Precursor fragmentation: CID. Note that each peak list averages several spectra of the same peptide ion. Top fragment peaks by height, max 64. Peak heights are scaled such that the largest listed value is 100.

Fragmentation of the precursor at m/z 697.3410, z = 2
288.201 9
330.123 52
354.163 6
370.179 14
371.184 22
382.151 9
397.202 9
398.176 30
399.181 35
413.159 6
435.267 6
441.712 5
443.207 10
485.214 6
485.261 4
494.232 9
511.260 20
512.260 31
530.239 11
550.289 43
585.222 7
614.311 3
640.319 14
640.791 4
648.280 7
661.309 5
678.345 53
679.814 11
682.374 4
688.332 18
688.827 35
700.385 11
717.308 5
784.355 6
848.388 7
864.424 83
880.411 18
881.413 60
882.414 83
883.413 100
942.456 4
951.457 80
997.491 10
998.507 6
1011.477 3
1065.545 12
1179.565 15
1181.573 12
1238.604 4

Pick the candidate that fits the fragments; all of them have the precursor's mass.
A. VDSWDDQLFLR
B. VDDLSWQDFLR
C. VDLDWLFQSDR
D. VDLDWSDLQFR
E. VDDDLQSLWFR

B, i.e. VDDLSWQDFLR. Ion types: b and y; matched: 3 for A, 10 for B, 3 for C, 4 for D and 2 for E.

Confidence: confident
Marked peaks:
ion	m/z
y6	864.424
y7	951.457
y5	678.345
b3	330.123
y4	550.289
precursor-NH3++	688.827
precursor-H2O++	688.332
y9	1179.565
b5	530.239
b4	443.207
y2	288.201
y3	435.267